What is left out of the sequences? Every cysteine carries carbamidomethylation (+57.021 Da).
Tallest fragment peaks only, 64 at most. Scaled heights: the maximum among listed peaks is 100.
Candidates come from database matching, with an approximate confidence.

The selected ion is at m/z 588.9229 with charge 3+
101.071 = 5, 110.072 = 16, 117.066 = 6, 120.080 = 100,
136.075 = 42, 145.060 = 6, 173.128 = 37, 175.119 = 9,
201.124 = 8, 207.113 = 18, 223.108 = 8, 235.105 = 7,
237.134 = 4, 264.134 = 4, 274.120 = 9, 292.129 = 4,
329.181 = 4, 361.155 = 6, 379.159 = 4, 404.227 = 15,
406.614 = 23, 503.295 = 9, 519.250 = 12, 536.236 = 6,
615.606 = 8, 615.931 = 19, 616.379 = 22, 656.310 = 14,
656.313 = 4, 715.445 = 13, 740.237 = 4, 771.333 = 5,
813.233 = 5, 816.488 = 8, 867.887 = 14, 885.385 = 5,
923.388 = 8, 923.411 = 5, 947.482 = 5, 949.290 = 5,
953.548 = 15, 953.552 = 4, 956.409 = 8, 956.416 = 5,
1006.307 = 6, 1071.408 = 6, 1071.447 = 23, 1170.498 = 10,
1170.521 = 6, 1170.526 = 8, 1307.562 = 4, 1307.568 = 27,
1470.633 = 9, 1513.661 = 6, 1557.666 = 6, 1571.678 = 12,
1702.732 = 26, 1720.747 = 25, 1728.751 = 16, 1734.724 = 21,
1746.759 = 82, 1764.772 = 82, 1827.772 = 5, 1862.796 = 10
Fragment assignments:
175.12,y1
404.23,y3
503.30,y4
616.38,y5
715.45,y6
816.49,y7
953.55,y8
949.29,b7
223.11,a2
1764.77,p
329.18,internal-VQT
101.07,imm. Q
110.07,imm. H
120.08,imm. F
136.08,imm. Y
First choice: YSFCTDHTVLVQTR, carrying a calcium ion in place of two protons (+37.947 Da) at an undetermined site
Assignment confidence: likely, 75%
Runners-up: another sequence or form (long shot, 25%)

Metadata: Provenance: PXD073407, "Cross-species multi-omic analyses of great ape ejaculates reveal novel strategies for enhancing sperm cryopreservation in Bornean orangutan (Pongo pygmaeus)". The study covers Pan troglodytes and Pongo pygmaeus. Experimental condition: material: seminal plasma. Protein digestion was performed with trypsin. These spectra were measured on Orbitrap Fusion.